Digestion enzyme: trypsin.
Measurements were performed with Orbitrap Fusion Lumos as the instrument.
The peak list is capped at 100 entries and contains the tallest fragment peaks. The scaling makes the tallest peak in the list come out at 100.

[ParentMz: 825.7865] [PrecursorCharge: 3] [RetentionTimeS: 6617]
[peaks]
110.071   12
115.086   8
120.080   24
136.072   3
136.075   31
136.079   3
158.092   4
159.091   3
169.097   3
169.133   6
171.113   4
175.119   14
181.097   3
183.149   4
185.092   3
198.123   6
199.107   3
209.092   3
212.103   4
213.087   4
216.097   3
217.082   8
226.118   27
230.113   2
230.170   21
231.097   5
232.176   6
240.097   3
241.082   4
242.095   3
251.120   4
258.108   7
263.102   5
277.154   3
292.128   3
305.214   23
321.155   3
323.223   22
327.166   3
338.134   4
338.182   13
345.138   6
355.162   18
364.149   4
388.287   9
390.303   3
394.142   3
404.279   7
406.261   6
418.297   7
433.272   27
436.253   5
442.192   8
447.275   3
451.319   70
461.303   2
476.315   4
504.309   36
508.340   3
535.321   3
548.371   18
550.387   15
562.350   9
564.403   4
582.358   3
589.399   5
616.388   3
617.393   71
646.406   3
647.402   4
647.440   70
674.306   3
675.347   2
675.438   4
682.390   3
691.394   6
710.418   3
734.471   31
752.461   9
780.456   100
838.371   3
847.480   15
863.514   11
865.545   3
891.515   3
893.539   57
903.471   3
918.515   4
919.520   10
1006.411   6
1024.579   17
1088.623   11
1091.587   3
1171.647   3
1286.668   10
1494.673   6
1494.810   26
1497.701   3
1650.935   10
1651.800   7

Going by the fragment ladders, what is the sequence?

The precursor has m/z 825.7865 and charge 3+, which gives a neutral mass of 2474.338 Da.

y ions: C-terminus first, starting mass water plus a proton (19.018):
y1 451.319: +432.301 = K(+304.21)
y2 550.387: +99.068 = V
y3 647.440: +97.053 = P
y4 734.471: +87.031 = S
y5 863.514: +129.043 = E
y7 1088.623: +225.109 = a gap (could be P + Q, in either order)
MH+ minus the last y ion: 1386.72 = a stretch of undetermined residues

b ions: N-terminus first, starting mass one proton (1.007):
b1 433.272: +432.265 = Q with the terminal +304.21
b2 504.309: +71.037 = A
b3 617.393: +113.084 = L/I
b4 780.456: +163.063 = Y
b5 893.539: +113.083 = L/I
b6 1024.579: +131.040 = M
b7 1171.647: +147.068 = F
b8 1286.668: +115.021 = D

b 1286.668 plus y 1088.623 differs from the neutral mass plus two protons by 101.06 = T

Together the steps give (tmtpro)-QALYLMFDT<225.109>ESPVK(tmtpro), with each open stretch written as its mass. Any L could be I.

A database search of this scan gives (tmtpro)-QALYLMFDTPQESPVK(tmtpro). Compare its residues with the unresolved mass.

PQ weighs 225.111, for the gap of 225.109.
Its calculated mass is 2474.338 Da, and the precursor gives 2474.338.

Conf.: almost certain
Ion assignments:
- y1, 451.319
- y2, 550.387
- y3, 647.440
- y4, 734.471
- y5, 863.514
- y7, 1088.623
- b1, 433.272
- b2, 504.309
- b3, 617.393
- b4, 780.456
- b5, 893.539
- b6, 1024.579
- b7, 1171.647
- b8, 1286.668
- a2, 476.315
- a3, 589.399
- a4, 752.461
- a5, 865.545
- internal TP-CO, 171.113
- internal TP-H2O, 181.097
- internal SP, 185.092
- internal PQ-CO, 198.123
- internal TP, 199.107
- internal DT, 217.082
- internal PQ, 226.118
- internal QE-CO, 230.113
- internal QE-H2O, 240.097
- internal QE, 258.108
- internal FD, 263.102
- internal LY, 277.154
- internal TPQ, 327.166
- internal QES, 345.138
- internal PQE, 355.162
- internal FDT, 364.149
- internal MFD, 394.142
- internal DTPQ, 442.192
- F immonium, 120.080
- Y immonium, 136.075
- tag ion, 305.214
Likely also present: (tmtpro)-TVGLGDAISAEGLFYSEARPD/3 at m/z 824.76, with y2 231.097, b3 562.350, y6 674.306, b4 675.438, b6 847.480, b7 918.515